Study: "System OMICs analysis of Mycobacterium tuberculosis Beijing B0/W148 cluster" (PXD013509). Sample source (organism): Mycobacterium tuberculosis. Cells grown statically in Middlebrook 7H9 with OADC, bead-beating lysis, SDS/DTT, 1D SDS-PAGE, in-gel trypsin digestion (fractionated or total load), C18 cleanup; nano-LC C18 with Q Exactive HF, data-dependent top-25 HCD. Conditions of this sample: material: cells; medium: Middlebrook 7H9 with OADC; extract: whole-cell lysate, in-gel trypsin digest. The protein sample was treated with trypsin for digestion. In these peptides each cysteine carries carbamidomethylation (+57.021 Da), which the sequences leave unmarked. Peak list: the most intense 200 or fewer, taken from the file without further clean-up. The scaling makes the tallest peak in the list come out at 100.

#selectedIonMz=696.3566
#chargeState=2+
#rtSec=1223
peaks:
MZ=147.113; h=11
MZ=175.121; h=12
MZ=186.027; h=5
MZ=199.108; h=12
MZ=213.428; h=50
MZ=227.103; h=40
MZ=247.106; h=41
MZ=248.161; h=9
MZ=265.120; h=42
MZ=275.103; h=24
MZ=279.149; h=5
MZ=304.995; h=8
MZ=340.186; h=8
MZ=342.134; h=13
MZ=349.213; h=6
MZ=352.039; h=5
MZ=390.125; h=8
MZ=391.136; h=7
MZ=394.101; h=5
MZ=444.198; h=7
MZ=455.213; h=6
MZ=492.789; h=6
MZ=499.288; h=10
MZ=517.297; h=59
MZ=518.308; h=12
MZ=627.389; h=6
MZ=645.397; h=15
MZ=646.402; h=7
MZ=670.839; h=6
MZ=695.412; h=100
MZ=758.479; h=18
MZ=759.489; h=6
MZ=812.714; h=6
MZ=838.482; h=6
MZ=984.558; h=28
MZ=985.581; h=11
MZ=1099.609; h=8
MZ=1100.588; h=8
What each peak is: 147.113 [y1 +K], 248.161 [y2 +T], 349.213 [y3 +T], 517.297 [y5 +PA], 645.397 [y6 +K], 758.479 [y7 +L], 984.558 [y9 +PE], 492.789 [y9++], 1099.609 [y10 +D], 499.288 [y5-H2O], 627.389 [y6-H2O], 275.103 [b2-H2O], 390.125 [b3-H2O], 265.120 [a2], 199.108 [internal-PE-CO], 227.103 [internal-PE], 340.186 [internal-PEL], 455.213 [internal-DPEL], 646.402 [y6 M+1], 759.489 [y7 M+1]
Likeliest peptide: EYDPELKPATTK
Match probability: 99%
Other possibilities: n/a
Modified residues: none
Chemical formula: C62H98N14O22
Cleavages seen: 8 of 11
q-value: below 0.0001
Neutral mass: 1390.699 Da
Residues whose order the peaks leave open: E1-Y2, P4-E5, P8-A9